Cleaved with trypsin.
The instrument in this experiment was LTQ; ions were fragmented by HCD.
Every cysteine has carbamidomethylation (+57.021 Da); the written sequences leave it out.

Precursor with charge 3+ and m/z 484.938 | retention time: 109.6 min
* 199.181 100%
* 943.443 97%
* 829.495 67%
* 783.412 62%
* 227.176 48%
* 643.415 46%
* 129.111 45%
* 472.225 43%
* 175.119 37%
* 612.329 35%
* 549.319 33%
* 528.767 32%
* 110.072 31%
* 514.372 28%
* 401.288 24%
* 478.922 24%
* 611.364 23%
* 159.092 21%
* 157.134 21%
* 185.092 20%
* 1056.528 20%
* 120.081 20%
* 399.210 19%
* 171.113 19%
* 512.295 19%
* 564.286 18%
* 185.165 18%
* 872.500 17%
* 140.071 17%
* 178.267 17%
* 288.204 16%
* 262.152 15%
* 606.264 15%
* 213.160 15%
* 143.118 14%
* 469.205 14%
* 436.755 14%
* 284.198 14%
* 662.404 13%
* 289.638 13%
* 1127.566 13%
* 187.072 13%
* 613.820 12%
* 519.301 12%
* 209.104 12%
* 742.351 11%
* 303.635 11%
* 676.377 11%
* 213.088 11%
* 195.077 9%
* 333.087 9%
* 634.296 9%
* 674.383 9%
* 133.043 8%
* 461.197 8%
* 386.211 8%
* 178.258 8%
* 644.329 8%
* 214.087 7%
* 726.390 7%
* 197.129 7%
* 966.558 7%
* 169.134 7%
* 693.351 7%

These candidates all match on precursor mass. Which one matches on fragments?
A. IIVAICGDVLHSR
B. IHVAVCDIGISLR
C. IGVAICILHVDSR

A: IIVAICGDVLHSR.

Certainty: 99%
Peak assignments:
| m/z | ion |
|---|---|
| 110.072 | imm. H |
| 133.043 | imm. C(cam) |
| 143.118 | int(VA-CO) |
| 171.113 | int(VA) |
| 175.119 | y1+ |
| 185.165 | int(IV-CO) |
| 199.181 | a2+ |
| 213.160 | int(IV) |
| 227.176 | b2+ |
| 262.152 | y2+ |
| 284.198 | int(IVA) |
| 333.087 | int(CGD) |
| 399.210 | y3+ |
| 472.225 | y8++ |
| 512.295 | y4+ |
| 528.767 | y9++ |
| 564.286 | y10++ |
| 611.364 | y5+ |
| 613.820 | y11++ |
| 726.390 | y6+ |
| 783.412 | y7+ |
| 943.443 | y8+ |
| 1056.528 | y9+ |
| 1127.566 | y10+ |